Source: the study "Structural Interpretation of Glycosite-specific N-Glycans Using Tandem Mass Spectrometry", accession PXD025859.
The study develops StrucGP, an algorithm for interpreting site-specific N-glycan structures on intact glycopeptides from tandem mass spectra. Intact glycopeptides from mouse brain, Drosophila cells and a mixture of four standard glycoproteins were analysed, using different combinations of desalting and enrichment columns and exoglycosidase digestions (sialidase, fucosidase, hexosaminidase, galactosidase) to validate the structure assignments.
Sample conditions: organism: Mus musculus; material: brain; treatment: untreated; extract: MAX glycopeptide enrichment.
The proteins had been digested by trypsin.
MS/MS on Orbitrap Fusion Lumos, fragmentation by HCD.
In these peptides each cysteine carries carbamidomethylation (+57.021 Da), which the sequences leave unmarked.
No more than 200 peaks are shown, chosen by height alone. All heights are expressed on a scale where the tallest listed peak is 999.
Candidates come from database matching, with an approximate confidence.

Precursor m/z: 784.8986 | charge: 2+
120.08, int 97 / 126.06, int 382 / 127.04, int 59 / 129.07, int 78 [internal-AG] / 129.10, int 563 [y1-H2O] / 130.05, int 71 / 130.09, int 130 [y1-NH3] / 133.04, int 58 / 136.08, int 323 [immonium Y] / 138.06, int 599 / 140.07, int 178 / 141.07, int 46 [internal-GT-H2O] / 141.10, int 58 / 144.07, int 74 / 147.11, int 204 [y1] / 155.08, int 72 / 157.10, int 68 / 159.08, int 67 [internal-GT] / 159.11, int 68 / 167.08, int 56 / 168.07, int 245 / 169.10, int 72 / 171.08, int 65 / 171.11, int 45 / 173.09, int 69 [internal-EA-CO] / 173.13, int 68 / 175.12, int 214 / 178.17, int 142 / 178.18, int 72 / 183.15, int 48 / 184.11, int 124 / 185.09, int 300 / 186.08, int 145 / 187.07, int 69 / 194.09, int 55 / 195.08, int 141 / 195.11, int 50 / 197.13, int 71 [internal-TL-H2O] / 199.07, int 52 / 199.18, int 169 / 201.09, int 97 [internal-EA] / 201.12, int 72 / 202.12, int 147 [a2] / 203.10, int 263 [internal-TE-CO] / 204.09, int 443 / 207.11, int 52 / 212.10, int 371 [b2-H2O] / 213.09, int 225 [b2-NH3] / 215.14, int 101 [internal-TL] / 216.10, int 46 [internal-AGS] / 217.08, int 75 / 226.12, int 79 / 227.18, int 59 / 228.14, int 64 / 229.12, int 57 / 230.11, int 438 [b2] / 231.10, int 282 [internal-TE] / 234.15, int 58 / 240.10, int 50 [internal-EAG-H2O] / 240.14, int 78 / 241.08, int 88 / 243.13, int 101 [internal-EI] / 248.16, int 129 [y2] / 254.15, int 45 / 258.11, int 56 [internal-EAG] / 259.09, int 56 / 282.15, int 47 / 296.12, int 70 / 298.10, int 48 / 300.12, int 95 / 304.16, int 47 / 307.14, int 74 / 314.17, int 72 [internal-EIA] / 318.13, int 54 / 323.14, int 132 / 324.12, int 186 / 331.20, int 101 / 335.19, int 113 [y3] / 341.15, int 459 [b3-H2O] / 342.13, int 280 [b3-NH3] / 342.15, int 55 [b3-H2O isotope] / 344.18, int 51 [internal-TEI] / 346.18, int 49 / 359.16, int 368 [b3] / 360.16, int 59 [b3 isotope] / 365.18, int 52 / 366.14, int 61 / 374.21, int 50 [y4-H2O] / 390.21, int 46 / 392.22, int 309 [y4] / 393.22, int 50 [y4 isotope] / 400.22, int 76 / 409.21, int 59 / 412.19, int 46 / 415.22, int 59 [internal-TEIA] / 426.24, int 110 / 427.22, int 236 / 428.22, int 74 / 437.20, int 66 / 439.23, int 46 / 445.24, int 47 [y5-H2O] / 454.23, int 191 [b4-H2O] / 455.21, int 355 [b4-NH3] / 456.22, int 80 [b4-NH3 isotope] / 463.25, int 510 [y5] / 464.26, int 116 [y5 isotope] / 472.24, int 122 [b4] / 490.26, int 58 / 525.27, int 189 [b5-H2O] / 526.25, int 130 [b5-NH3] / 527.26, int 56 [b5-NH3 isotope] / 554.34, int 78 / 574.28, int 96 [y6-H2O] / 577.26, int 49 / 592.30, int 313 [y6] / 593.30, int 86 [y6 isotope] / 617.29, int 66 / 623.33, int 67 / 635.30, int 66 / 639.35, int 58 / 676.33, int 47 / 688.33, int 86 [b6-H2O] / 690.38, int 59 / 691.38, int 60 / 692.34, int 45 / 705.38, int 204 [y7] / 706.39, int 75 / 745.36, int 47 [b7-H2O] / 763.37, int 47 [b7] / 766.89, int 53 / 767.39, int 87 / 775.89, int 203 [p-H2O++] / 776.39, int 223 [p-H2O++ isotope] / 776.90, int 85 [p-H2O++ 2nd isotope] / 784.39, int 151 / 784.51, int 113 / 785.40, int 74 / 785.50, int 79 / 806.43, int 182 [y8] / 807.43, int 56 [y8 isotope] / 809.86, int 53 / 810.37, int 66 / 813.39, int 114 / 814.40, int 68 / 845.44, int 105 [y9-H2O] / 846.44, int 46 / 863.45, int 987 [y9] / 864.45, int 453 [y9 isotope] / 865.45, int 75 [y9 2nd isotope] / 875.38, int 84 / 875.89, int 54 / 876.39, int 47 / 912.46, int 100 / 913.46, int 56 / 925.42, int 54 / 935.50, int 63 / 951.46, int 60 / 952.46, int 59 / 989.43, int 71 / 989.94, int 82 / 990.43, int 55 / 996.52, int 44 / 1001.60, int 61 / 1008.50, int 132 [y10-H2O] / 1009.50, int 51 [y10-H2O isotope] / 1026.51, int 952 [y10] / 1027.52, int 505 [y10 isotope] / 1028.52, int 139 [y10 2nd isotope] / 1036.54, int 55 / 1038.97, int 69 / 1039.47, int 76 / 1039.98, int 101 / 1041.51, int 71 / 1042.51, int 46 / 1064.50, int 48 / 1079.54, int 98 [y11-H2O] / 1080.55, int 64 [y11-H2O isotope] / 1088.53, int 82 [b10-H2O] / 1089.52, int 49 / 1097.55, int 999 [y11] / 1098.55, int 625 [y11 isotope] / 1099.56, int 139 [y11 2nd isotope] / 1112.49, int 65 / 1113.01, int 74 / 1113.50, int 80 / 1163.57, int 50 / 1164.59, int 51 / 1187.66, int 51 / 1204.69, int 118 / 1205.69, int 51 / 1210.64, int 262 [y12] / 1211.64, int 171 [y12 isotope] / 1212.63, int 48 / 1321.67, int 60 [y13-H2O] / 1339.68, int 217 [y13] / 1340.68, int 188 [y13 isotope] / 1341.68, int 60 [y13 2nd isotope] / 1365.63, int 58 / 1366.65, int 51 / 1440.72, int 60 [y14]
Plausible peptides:
1) QTEIAYGTLEAGSTK [firm, 99%]
PTMs: none
Backbone bonds with an ion: 14 of 14
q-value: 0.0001